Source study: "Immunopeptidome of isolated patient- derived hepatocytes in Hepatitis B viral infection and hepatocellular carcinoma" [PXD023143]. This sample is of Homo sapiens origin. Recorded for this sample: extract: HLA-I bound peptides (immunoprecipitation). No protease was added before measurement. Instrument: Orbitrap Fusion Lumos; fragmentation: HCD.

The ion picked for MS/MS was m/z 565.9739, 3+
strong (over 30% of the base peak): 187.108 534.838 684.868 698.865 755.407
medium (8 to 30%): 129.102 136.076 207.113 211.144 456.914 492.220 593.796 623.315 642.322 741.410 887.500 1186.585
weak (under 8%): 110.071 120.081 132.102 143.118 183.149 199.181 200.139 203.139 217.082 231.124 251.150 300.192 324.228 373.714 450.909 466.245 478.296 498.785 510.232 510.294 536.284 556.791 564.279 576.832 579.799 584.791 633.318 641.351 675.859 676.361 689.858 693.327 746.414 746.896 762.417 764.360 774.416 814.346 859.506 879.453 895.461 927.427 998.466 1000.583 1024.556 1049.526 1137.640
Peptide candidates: {"DEKHLPTLDHPIIPA": "99%"}
PTMs: none
Chemical formula: C77H122N20O23
Theoretical neutral mass: 1694.8992 Da
Intensity explained: 55%
Species: Homo sapiens
Observed mass: 1694.900 Da
Order not fixed by the main ion series: D1-H4, P6-L8, P14-A15
Labelled peaks:
m/z 110.071: H immonium
m/z 183.149: int LP-28
m/z 187.108: y2
m/z 211.144: int LP
m/z 217.082: a2
m/z 251.150: int HL
m/z 300.192: y3
m/z 324.228: int PII
m/z 492.220: b4-18
m/z 510.232: b4
m/z 564.279: int PTLDH
m/z 584.791: b10-18^2
m/z 593.796: b10^2
m/z 623.315: b5
m/z 633.318: b11-18^2
m/z 642.322: b11^2
m/z 689.858: b12-18^2
m/z 698.865: b12^2
m/z 746.896: b13-17^2
m/z 755.407: b13^2
m/z 762.417: y7
m/z 1049.526: b9
m/z 1186.585: b10